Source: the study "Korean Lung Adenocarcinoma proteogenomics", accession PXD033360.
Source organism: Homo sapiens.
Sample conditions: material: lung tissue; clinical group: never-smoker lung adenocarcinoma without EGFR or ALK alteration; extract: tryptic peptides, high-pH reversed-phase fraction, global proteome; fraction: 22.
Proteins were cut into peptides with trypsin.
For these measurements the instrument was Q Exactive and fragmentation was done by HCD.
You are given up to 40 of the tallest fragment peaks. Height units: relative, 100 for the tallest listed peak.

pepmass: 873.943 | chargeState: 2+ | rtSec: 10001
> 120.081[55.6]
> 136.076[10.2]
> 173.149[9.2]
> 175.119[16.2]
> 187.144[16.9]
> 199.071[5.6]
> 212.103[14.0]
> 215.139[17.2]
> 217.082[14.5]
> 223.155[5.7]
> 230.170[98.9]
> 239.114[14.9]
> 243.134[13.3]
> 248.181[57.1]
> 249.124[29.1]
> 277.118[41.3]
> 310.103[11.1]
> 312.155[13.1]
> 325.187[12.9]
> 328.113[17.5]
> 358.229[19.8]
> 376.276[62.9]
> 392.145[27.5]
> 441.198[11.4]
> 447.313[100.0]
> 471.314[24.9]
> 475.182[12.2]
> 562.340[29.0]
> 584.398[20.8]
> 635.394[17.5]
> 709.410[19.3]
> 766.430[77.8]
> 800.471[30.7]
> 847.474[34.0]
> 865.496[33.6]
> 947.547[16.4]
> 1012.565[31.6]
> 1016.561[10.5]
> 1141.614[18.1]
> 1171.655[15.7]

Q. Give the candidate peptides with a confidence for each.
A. FEDTLEFVGFDAK(+229.16)
Confidence: 99%

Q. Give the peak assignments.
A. 120.081 = immonium F, 187.144 = int. TL-CO, 199.071 = int. DT-H2O, 215.139 = int. TL, 217.082 = int. DT, 230.170 = cleaved tag, 243.134 = int. LE, 249.124 = a(2), 277.118 = b(2), 376.276 = y(1), 392.145 = b(3), 447.313 = y(2), 475.182 = b(4)-H2O, 562.340 = y(3), 709.410 = y(4), 766.430 = y(5), 865.496 = y(6), 1012.565 = y(7), 1141.614 = y(8)

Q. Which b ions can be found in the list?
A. b2 and b3.

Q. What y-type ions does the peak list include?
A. y1, y2, y3, y4, y5, y6, y7 and y8.

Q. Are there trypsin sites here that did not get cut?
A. The peptide contains none.